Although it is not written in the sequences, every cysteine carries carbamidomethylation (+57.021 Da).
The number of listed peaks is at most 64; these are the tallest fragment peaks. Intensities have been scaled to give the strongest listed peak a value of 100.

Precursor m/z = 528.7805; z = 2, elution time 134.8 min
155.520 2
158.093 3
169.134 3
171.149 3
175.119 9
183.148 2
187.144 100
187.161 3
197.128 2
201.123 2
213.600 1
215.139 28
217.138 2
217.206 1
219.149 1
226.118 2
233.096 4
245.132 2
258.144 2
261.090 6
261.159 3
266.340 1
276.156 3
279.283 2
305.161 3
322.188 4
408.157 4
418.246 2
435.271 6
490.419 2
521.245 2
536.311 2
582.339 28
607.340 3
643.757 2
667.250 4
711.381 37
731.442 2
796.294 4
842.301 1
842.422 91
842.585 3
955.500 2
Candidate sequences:
1) TLMEFLFR (99%)
Elemental formula: C50H77N11O12S
Mass error: -0.9 ppm
Cleavages seen: 7 of 7
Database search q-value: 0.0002
Neutral mass: 1055.546 Da
Stretches of unproven order: none
Matched peaks: 158.093: y1-NH3, 175.119: y1, 187.144: a2, 197.128: b2-H2O, 215.139: b2, 217.138: internal LM-CO, 233.096: internal ME-CO, 245.132: internal LM, 261.090: internal ME, 261.159: internal FL, 305.161: y2-NH3, 322.188: y2, 408.157: internal MEF, 418.246: y3-NH3, 435.271: y3, 521.245: internal LMEF, 582.339: y4, 711.381: y5, 842.422: y6, 955.500: y7

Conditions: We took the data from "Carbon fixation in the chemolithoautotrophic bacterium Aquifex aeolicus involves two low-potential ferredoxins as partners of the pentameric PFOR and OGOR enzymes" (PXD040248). This sample is of Aquifex aeolicus origin. Sample details: strain: VF5; material: cells; medium: SME mineral medium with H2/CO2 and thiosulfate; time: late exponential phase; extract: soluble fraction. The digesting enzyme was trypsin. Acquisition details: instrument Q Exactive, fragmentation HCD.